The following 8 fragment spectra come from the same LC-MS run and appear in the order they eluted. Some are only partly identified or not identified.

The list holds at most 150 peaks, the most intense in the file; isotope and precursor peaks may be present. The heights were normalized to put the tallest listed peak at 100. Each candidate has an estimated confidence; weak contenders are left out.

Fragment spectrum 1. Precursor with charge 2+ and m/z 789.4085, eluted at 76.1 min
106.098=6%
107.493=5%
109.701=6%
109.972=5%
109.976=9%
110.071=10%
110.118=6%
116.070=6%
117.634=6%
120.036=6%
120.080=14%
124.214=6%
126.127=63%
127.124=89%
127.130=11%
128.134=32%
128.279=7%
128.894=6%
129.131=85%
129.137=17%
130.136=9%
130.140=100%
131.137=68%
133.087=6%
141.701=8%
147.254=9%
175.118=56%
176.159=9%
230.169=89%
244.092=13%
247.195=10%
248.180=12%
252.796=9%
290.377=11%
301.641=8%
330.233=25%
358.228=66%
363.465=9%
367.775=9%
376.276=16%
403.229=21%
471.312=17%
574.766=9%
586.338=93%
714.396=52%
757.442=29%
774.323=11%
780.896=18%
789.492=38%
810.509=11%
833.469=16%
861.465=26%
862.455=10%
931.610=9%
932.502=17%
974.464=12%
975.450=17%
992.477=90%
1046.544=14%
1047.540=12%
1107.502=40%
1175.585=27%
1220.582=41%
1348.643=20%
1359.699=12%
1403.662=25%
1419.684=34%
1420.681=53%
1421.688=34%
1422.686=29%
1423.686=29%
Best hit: (+229.16)-QIDQFANEVER
Match probability: 0.99
Modifications: a TMT 6/10/11-plex tag on the N-terminus
Molecular formula: C65[13C]4H109N18[15N]O23
Explained intensity: 69%
Cleavages seen: 9 of 10
Species: Felis catus
Measured neutral mass: 1576.802 Da
Ion assignments: imm F 120.08, tag reporter 126.13, tag reporter 127.12, tag reporter 127.13, tag reporter 128.13, tag reporter 129.13, tag reporter 129.14, tag reporter 130.14, tag reporter 130.14, tag reporter 131.14, y1 175.12, cleaved tag 230.17, internal DQ 244.09, a1 330.23, b1 358.23, y3 403.23, b2 471.31, b3 586.34, b4 714.40, precursor-NH3++ 780.90, a5 833.47, b5 861.47, b6 932.50, y8-H2O 974.46, y8-NH3 975.45, y8 992.48, b7 1046.54, b7 M+1 1047.54, y9 1107.50, b8 1175.59, y10 1220.58

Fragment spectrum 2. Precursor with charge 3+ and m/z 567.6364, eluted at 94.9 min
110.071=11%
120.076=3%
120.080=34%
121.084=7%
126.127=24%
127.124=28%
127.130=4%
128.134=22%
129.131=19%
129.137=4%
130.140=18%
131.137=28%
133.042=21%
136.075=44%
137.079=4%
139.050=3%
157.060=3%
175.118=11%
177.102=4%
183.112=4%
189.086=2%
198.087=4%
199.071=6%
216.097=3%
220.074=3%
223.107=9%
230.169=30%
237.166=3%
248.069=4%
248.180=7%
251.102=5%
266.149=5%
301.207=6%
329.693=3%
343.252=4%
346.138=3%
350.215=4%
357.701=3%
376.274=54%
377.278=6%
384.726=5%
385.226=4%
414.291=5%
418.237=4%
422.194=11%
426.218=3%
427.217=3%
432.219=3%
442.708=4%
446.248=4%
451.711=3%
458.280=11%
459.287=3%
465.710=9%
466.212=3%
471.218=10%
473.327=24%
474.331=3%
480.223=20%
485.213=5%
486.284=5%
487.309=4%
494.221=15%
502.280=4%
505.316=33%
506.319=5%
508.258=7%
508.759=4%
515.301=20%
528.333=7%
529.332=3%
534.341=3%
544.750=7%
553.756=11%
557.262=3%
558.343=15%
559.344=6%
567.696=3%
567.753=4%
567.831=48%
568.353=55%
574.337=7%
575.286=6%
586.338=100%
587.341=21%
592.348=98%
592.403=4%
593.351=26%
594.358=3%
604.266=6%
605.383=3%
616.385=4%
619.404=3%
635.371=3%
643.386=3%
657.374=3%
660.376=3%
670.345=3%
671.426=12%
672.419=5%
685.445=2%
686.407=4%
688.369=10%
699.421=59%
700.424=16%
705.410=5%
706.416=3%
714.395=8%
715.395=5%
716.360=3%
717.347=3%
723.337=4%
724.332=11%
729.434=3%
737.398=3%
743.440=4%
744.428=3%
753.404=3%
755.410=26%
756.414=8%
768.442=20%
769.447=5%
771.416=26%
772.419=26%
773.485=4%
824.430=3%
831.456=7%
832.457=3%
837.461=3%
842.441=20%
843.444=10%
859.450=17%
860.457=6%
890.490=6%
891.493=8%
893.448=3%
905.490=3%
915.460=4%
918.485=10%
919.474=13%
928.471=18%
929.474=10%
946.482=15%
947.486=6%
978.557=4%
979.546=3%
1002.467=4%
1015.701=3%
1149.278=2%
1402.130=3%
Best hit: (+229.16)-LDGALC(+57.02)SYSEK(+229.16)
Match probability: 0.99
Modifications: a TMT 6/10/11-plex tag on the N-terminus, carbamidomethylation on C6 and a TMT 6/10/11-plex tag on K11
Molecular formula: C68[13C]8H123N15[15N]2O24S
Explained intensity: 58%
Cleavages seen: 10 of 10
Species: Felis catus
Measured neutral mass: 1699.887 Da
Ion assignments: tag reporter 126.13, tag reporter 127.12, tag reporter 127.13, tag reporter 128.13, tag reporter 129.13, tag reporter 129.14, tag reporter 130.14, tag reporter 131.14, imm C(cam) 133.04, imm Y 136.08, imm Y M+1 137.08, internal C(+57.02)S-CO 220.07, internal SY-CO 223.11, cleaved tag 230.17, internal C(+57.02)S 248.07, internal SY 251.10, b1 343.25, y1 376.27, y1 M+1 377.28, b2 458.28, b2 M+1 459.29, a3 487.31, y2 505.32, y2 M+1 506.32, b3 515.30, a4 558.34, a4 M+1 559.34, y3-H2O 574.34, b4 586.34, b4 M+1 587.34, y3 592.35, y3 M+1 593.35, y3 M+2 594.36, a5 671.43, b5 699.42, b5 M+1 700.42, y4-H2O 737.40, y4 755.41, y4 M+1 756.41, y5-H2O 824.43, a6 831.46, a6 M+1 832.46, y5 842.44, y5 M+1 843.44, b6 859.45, b6 M+1 860.46, a7 918.49, b7-H2O 928.47, b7-H2O M+1 929.47, b7 946.48, b7 M+1 947.49, y6 1002.47

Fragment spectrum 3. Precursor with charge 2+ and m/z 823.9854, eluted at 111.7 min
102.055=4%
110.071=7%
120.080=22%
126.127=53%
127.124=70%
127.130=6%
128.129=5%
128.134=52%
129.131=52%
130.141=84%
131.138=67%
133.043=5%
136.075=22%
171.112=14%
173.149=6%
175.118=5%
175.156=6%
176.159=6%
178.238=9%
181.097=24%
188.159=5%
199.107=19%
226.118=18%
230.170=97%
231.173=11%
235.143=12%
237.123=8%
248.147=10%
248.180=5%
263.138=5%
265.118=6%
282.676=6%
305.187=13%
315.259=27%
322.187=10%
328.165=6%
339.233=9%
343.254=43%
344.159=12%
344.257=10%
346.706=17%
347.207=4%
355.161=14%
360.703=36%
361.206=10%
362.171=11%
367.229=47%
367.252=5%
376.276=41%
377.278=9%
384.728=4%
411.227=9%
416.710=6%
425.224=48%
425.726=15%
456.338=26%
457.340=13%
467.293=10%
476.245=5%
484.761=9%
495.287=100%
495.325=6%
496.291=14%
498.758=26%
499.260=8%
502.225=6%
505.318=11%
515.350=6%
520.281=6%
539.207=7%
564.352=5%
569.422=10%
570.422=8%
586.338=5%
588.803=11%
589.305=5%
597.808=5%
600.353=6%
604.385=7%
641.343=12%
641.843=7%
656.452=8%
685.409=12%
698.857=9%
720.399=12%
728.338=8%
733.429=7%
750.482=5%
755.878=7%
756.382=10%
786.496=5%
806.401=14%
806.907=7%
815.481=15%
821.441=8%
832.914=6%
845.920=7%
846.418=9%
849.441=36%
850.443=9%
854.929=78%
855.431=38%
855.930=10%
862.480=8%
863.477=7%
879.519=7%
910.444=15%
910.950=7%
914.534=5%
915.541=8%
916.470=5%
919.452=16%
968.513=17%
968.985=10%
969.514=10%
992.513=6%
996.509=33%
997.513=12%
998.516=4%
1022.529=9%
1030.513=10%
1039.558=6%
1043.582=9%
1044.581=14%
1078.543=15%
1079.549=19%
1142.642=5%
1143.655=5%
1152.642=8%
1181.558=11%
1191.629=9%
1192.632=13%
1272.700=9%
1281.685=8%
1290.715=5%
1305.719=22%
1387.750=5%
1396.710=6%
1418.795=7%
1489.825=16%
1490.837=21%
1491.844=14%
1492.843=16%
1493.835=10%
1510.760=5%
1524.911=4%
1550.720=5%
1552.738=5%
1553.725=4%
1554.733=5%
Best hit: (+229.16)-ILLSEEEVEK(+229.16)
Match probability: 0.99
Modifications: a TMT 6/10/11-plex tag on the N-terminus and a TMT 6/10/11-plex tag on K10
Molecular formula: C68[13C]8H129N13[15N]2O24
Explained intensity: 35%
Cleavages seen: 8 of 9
Species: Felis catus
Measured neutral mass: 1645.956 Da
Ion assignments: imm E 102.06, tag reporter 126.13, tag reporter 127.12, tag reporter 127.13, tag reporter 128.13, tag reporter 128.13, tag reporter 129.13, tag reporter 130.14, tag reporter 131.14, cleaved tag 230.17, cleaved tag M+1 231.17, a1 315.26, b1 343.25, b1 M+1 344.26, y1 376.28, y1 M+1 377.28, b2 456.34, b2 M+1 457.34, y2 505.32, b3 569.42, y3 604.39, b4 656.45, y4 733.43, b6 914.53, b7 1043.58, y7 1078.54, y7 M+1 1079.55, b8 1142.64, b8 M+1 1143.66, y8 1191.63

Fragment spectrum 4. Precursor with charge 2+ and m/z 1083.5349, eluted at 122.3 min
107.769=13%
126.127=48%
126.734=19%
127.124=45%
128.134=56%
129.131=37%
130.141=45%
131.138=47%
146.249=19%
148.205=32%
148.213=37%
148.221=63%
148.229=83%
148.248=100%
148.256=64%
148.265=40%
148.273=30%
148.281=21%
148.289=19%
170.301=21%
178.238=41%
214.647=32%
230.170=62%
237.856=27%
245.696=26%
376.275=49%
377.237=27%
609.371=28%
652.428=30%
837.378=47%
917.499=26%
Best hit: (+229.16)-FTEDDQEYQEYLK(+229.16)
Match probability: 0.90
Modifications: a TMT 6/10/11-plex tag on the N-terminus and a TMT 6/10/11-plex tag on K13
Molecular formula: C92[13C]8H146N18[15N]2O33
Explained intensity: 40%
Cleavages seen: 4 of 12
Species: Felis catus
Measured neutral mass: 2165.055 Da
Ion assignments: tag reporter 126.13, tag reporter 127.12, tag reporter 128.13, tag reporter 129.13, tag reporter 130.14, tag reporter 131.14, cleaved tag 230.17, y1 376.28, b1 377.24, y3 652.43, b5 837.38

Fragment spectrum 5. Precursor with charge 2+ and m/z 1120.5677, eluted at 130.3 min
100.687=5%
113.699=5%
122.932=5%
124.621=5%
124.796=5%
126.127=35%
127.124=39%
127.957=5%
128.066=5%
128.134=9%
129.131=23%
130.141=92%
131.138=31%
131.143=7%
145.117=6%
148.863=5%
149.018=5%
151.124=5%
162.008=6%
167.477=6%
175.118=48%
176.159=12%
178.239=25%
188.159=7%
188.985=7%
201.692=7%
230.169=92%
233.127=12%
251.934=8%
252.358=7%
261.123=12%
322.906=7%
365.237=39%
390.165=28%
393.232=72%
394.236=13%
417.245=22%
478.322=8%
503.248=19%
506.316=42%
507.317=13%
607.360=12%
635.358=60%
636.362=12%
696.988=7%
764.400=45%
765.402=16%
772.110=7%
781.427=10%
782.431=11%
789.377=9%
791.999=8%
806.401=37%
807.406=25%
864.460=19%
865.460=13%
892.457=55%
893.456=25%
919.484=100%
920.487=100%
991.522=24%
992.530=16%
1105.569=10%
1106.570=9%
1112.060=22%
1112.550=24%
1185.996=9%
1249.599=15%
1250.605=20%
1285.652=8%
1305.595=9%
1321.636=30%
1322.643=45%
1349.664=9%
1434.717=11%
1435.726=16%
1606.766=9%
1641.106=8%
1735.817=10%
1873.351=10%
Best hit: (+229.16)-YLEEQVNTDLPYEIER
Match probability: 0.99
Modifications: a TMT 6/10/11-plex tag on the N-terminus
Molecular formula: C97[13C]4H155N22[15N]O34
Explained intensity: 82%
Cleavages seen: 11 of 15
Species: Felis catus
Measured neutral mass: 2239.121 Da
Ion assignments: tag reporter 126.13, tag reporter 127.12, tag reporter 128.13, tag reporter 129.13, tag reporter 130.14, tag reporter 131.14, tag reporter 131.14, y1 175.12, cleaved tag 230.17, internal PY-CO 233.13, internal PY 261.12, a1 365.24, internal PYE 390.17, b1 393.23, b1 M+1 394.24, y3 417.25, a2 478.32, internal LPYE 503.25, b2 506.32, b2 M+1 507.32, a3 607.36, b3 635.36, b3 M+1 636.36, b4 764.40, b4 M+1 765.40, y6-NH3 789.38, y6 806.40, y6 M+1 807.41, a5 864.46, a5 M+1 865.46, b5 892.46, b5 M+1 893.46, y7 919.48, y7 M+1 920.49, b6 991.52, b6 M+1 992.53, b7 1105.57, b7 M+1 1106.57, y10 1249.60, y10 M+1 1250.61, b9 1321.64, b9 M+1 1322.64, b10 1434.72, b10 M+1 1435.73

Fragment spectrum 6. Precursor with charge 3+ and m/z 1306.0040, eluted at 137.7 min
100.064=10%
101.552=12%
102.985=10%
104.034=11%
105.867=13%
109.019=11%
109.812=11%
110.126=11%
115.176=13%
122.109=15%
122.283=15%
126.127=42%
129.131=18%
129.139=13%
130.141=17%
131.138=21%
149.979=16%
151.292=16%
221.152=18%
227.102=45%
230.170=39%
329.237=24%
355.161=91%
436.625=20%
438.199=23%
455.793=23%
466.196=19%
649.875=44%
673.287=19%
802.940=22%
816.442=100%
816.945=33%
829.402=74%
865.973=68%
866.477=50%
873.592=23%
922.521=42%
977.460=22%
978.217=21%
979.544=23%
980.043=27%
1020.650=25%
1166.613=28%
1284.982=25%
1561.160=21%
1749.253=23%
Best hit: (+229.16)-VGGTK(+229.16)PAGGDFGEVLNSTANASATSEPLPEQTQGGL
Match probability: 0.60
Measured neutral mass: 3914.990 Da
Ion assignments: tag reporter 126.13, tag reporter 129.13, tag reporter 129.14, tag reporter 130.14, tag reporter 131.14, cleaved tag 230.17, b1 329.24, internal PEQ 355.16, b10++ 649.88, b13++ 816.44, b13++ M+1 816.95, y8 829.40, b14++ 865.97, b14++ M+1 866.48, b15++ 922.52, b16++ 979.54, b16++ M+1 980.04

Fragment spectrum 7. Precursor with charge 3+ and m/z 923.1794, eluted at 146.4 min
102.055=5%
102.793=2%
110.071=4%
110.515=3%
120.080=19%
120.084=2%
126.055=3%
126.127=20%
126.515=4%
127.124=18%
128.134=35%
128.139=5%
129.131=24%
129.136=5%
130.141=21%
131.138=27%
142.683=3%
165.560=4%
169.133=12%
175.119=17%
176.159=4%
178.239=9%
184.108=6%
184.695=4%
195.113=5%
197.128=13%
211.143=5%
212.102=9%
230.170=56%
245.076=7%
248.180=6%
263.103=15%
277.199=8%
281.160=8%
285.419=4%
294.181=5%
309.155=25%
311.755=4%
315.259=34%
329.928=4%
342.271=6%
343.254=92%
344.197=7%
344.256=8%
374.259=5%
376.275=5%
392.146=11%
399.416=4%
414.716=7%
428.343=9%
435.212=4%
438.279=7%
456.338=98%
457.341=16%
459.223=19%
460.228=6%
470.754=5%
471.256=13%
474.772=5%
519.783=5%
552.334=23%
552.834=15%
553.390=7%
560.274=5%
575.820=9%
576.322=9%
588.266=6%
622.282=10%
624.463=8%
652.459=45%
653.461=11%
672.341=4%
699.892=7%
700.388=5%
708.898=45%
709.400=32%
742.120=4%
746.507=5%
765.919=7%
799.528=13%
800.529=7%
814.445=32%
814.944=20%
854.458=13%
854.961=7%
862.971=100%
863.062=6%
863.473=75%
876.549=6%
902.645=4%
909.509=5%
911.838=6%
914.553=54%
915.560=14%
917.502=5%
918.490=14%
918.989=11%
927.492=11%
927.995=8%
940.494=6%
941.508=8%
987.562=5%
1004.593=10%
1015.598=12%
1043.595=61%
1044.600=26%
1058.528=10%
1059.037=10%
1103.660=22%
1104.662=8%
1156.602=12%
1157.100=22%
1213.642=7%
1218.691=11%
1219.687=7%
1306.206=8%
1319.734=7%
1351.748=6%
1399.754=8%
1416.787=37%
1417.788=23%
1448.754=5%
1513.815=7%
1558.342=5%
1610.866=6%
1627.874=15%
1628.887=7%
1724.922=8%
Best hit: (+229.16)-ILPVFDEPPNPTDVEETLK(+229.16)R
Match probability: 0.99
Modifications: a TMT 6/10/11-plex tag on the N-terminus and a TMT 6/10/11-plex tag on K19
Molecular formula: C120[13C]8H205N27[15N]2O38
Explained intensity: 86%
Cleavages seen: 17 of 19
Species: Felis catus
Measured neutral mass: 2766.516 Da
Ion assignments: imm E 102.06, imm F 120.08, tag reporter 126.13, tag reporter 127.12, tag reporter 128.13, tag reporter 128.14, tag reporter 129.13, tag reporter 129.14, tag reporter 130.14, tag reporter 131.14, internal PV-CO 169.13, y1 175.12, internal PN-CO 184.11, internal PP 195.11, internal PV 197.13, internal LP 211.14, internal PN 212.10, cleaved tag 230.17, internal DE 245.08, internal FD 263.10, internal PPN 309.16, a1 315.26, b1 343.25, internal PVF 344.20, b1 M+1 344.26, internal FDE 392.15, a2 428.34, y5++ 438.28, b2 456.34, b2 M+1 457.34, internal PVFD 459.22, internal PVFD M+1 460.23, y7++ 552.33, y7++ M+1 552.83, b3 553.39, internal PVFDE 588.27, internal PPNPTD 622.28, a4 624.46, b4 652.46, b4 M+1 653.46, y10-H2O++ 699.89, y10-H2O++ M+1 700.39, y10++ 708.90, y10++ M+1 709.40, y4 746.51, y11++ 765.92, b5 799.53, b5 M+1 800.53, y12++ 814.45, y12++ M+1 814.94, y13-NH3++ 854.46, y13-NH3++ M+1 854.96, y13++ 862.97, y13++ M+1 863.47, b6 914.55, b6 M+1 915.56, precursor-NH3+++ 917.50, y14-H2O++ 918.49, y14-H2O++ M+1 918.99, y14++ 927.49, y14++ M+1 928.00, y6-NH3 987.56, y6 1004.59, a7 1015.60, b7 1043.60, b7 M+1 1044.60, y7 1103.66, y7 M+1 1104.66, y18++ 1156.60, y18++ M+1 1157.10, y8 1218.69, y8 M+1 1219.69, y9 1319.73, b10 1351.75, y10-NH3 1399.75, y10 1416.79, y10 M+1 1417.79, y11-NH3 1513.82, y12-NH3 1610.87, y12 1627.87, y12 M+1 1628.89, y13 1724.92

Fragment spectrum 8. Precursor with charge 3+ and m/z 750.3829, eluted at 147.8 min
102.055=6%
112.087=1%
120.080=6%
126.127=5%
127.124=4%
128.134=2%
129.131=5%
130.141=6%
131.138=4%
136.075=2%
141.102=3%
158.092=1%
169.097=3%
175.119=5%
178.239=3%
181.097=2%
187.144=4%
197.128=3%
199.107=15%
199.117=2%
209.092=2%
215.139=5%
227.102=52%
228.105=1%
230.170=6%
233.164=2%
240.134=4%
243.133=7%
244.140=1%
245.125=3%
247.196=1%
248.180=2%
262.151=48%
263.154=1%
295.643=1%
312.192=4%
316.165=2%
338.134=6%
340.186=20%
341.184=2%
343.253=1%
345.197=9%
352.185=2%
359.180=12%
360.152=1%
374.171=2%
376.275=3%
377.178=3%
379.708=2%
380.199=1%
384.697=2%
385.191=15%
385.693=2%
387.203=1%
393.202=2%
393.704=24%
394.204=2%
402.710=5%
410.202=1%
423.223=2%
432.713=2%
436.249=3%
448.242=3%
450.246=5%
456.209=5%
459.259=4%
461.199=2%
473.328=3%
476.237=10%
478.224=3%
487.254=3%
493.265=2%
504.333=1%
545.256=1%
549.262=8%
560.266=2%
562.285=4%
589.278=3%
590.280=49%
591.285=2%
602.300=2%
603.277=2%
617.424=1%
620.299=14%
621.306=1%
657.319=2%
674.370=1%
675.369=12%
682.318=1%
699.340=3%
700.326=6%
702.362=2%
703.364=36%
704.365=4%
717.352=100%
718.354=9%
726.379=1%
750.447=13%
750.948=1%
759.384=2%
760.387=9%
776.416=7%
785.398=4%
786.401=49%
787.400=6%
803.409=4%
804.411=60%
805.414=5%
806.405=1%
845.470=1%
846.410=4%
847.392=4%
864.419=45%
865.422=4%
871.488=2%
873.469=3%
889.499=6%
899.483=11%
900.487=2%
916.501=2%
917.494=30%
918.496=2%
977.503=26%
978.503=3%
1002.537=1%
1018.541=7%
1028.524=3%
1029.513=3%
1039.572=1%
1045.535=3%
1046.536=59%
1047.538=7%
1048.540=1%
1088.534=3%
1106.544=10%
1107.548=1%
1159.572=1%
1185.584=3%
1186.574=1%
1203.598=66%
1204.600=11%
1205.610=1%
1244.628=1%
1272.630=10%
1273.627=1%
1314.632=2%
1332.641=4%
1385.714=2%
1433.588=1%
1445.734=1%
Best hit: (+229.16)-DMNLTLEPEIFPAATDSR
Match probability: 0.99
Modifications: a TMT 6/10/11-plex tag on the N-terminus
Molecular formula: C95[13C]4H158N23[15N]O33S
Explained intensity: 85%
Cleavages seen: 17 of 17
Species: Felis catus
Measured neutral mass: 2248.127 Da
Ion assignments: imm E 102.06, imm R-NH3 112.09, imm F 120.08, tag reporter 126.13, tag reporter 127.12, tag reporter 128.13, tag reporter 129.13, tag reporter 130.14, tag reporter 131.14, internal PA-CO 141.10, y1-NH3 158.09, internal PA 169.10, y1 175.12, internal LT-CO 187.14, internal LT-H2O 197.13, internal EP-CO 199.11, internal EP-H2O 209.09, internal LT 215.14, internal EP 227.10, internal EP M+1 228.11, cleaved tag 230.17, internal PAA 240.13, internal LE 243.13, y2-H2O 244.14, y2-NH3 245.13, y2 262.15, y2 M+1 263.15, internal FPA 316.17, internal LEP 340.19, b1 345.20, y7++ 359.18, y3-NH3 360.15, y3 377.18, internal FPAA 387.20, y8++ 432.71, a2 448.24, internal PAATD 456.21, y4-NH3 461.20, b2 476.24, y4 478.22, internal PEIF 487.25, y5 549.26, a3 562.29, b3 590.28, b3 M+1 591.29, y11++ 602.30, y6-NH3 603.28, y6 620.30, y6 M+1 621.31, a4 675.37, y7-H2O 699.34, y7-NH3 700.33, b4 703.36, b4 M+1 704.37, y7 717.35, y7 M+1 718.35, a5 776.42, b5-H2O 786.40, b5-H2O M+1 787.40, b5 804.41, b5 M+1 805.41, y8-H2O 846.41, y8-NH3 847.39, y8 864.42, y8 M+1 865.42, a6 889.50, b6-H2O 899.48, b6-H2O M+1 900.49, b6 917.49, b6 M+1 918.50, y9 977.50, y9 M+1 978.50, a7 1018.54, b7-H2O 1028.52, b7-NH3 1029.51, b7 1046.54, b7 M+1 1047.54, b7 M+2 1048.54, y10-H2O 1088.53, y10 1106.54, y10 M+1 1107.55, y11-H2O 1185.58, y11 1203.60, y11 M+1 1204.60, y11 M+2 1205.61, b9 1272.63, b9 M+1 1273.63, y12-H2O 1314.63, y12 1332.64, b10 1385.71, y13 1445.73

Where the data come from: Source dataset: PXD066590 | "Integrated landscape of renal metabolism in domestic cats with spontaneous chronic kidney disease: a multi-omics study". The material is from Felis catus. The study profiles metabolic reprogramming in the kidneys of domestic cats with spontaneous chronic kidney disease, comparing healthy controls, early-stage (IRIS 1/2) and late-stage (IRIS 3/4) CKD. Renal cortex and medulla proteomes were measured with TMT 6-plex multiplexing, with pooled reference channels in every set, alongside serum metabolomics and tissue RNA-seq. The sample: material: kidney cortex. Digested with trypsin. Data acquired on Orbitrap Fusion Lumos.